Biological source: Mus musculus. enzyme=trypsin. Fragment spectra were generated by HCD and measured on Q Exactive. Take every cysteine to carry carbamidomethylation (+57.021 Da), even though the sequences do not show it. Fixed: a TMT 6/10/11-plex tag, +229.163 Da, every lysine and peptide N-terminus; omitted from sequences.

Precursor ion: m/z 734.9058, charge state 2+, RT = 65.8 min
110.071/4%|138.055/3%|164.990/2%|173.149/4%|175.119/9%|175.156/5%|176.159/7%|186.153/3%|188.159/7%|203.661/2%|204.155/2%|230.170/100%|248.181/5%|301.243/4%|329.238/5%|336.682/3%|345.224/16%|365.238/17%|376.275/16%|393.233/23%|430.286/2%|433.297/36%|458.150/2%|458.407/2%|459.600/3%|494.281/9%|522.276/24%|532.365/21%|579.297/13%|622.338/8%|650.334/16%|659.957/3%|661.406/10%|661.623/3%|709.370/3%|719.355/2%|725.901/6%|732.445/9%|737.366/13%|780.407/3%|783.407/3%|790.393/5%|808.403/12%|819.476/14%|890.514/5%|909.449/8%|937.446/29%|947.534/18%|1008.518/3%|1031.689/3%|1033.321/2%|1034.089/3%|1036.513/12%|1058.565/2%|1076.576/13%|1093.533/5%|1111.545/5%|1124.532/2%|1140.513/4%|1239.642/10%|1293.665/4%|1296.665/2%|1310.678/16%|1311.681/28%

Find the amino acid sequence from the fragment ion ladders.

The precursor m/z of 734.9058 at charge 2+ translates to a neutral mass of 1467.797 Da.

y ions in order from the C-terminus, measured from water plus a proton (19.018):
y1 376.275: +357.257 = K(+229.16)
y2 433.297: +57.022 = G
y3 532.365: +99.068 = V
y4 661.406: +129.041 = E
y5 732.445: +71.039 = A
y6 819.476: +87.031 = S
y7 890.514: +71.038 = A
y8 947.534: +57.020 = G
y9 1076.576: +129.042 = E
Delta (MH+ - last y): 392.23 = Y with the terminal +229.16

b series, read from the N-terminus, starting from a proton (1.007):
b1 393.233: +392.226 = Y with the terminal +229.16
b2 522.276: +129.043 = E
b3 579.297: +57.021 = G
b4 650.334: +71.037 = A
b5 737.366: +87.032 = S
b6 808.403: +71.037 = A
b7 937.446: +129.043 = E
b8 1036.513: +99.067 = V
b9 1093.533: +57.020 = G
Last b -> MH+ - H2O (whole peptide): 357.26 = K(+229.16)

Match = YEGASAEVGK, mass (calc.) = 1467.798 Da.

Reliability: 99%
Fragment annotation:
* 230.17 = cleaved tag
* 365.24 = a1
* 376.28 = y1
* 393.23 = b1
* 433.30 = y2
* 494.28 = a2
* 522.28 = b2
* 532.37 = y3
* 579.30 = b3
* 622.34 = a4
* 650.33 = b4
* 661.41 = y4
* 709.37 = a5
* 719.36 = b5-H2O
* 725.90 = precursor-H2O 2+
* 732.45 = y5
* 737.37 = b5
* 780.41 = a6
* 790.39 = b6-H2O
* 808.40 = b6
* 819.48 = y6
* 890.51 = y7
* 909.45 = a7
* 937.45 = b7
* 947.53 = y8
* 1008.52 = a8
* 1036.51 = b8
* 1058.57 = y9-H2O
* 1076.58 = y9
* 1093.53 = b9